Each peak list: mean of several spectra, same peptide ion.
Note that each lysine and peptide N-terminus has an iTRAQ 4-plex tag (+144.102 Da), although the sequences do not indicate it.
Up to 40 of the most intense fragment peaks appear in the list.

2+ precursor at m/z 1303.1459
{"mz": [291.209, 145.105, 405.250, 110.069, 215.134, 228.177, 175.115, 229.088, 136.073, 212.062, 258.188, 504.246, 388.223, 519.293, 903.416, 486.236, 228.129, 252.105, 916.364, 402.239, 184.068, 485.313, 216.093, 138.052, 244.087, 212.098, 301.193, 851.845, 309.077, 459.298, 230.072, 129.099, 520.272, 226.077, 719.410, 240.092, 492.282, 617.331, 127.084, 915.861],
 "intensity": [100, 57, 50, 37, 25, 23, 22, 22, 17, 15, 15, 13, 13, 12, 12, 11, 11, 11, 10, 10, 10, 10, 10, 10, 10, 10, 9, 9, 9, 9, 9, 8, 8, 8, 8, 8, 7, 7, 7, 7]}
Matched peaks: 291.21 y_1 +K | 405.25 y_2 +N | 492.28 y_3 +S | 504.25 b_4 | 617.33 b_5 +I | 903.42 b_8 +DGN | 388.22 y_2-NH3 | 486.24 b_4-H2O | 145.11 cleaved tag
Matches:
* GNTSIDGNWINGPINNTNSSNK (0.90)
PTMs: only the fixed ones
Monoisotopic mass: 2604.2772 Da

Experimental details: The sample derives from Plasmodium falciparum. Fragmentation was carried out by HCD.